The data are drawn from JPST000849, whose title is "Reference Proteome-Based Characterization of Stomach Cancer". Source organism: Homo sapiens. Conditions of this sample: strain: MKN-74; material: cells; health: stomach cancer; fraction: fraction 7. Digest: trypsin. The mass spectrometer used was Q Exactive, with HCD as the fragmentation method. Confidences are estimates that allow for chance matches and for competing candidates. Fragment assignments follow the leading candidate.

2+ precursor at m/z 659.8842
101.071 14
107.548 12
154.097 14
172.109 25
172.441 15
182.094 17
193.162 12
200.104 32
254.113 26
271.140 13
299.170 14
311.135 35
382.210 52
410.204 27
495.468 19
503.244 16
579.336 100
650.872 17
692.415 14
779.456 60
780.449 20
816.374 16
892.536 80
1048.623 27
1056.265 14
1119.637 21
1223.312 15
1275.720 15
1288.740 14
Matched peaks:
579.336 → y6
692.415 → y7
779.456 → y8
892.536 → y9
1048.623 → y11
200.104 → b2
271.140 → b3
182.094 → b2-H2O
254.113 → b3-NH3
311.135 → b4-NH3
410.204 → b5-NH3
101.071 → a1
172.109 → a2
650.872 → prec-H2O 2+
299.170 → internal AAGV
Possible peptides:
- QAAGVISLPVGGNK[Label:13C(6)15N(2)] (highly likely, 90%)
PTMs: a heavy SILAC label on K14; Formula: C51[13C]6H99N15[15N]2O18; Theoretical neutral mass: 1317.7496 Da; Error: +3.2 ppm; Share of listed intensity explained: 66%; Bond coverage: 6 of 13; Residues the ladder does not order: Q1-A2, G4-V5, P9-K14